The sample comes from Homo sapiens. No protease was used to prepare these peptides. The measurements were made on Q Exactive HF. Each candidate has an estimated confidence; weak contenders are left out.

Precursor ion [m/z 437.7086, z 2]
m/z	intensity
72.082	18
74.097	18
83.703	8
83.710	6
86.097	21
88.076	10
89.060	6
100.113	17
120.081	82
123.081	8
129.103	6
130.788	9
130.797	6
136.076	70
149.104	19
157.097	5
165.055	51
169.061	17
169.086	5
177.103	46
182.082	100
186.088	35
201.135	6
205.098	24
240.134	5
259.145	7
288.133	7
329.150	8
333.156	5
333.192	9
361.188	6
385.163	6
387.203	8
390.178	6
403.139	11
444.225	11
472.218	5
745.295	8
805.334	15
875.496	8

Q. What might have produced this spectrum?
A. GQFGVGFY (0.99)

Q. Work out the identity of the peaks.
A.
72.082,Imm-V
120.081,Imm-F
129.103,int GV-CO
136.076,Imm-Y
157.097,int GV
169.061,b2-NH3
177.103,int FG-CO
182.082,y1
186.088,b2
205.098,int FG
329.150,y2
333.156,b3
361.188,int FGVG
390.178,b4
472.218,b5-NH3

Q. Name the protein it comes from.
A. Heat shock protein HSP 90-alpha (HSP90AA1, P07900), residues 132 to 139 (not unique: other genes encoding it, 4).

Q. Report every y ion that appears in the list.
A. y1 and y2.

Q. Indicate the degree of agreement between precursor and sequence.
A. Computed m/z 437.7083, giving +0.6 ppm error.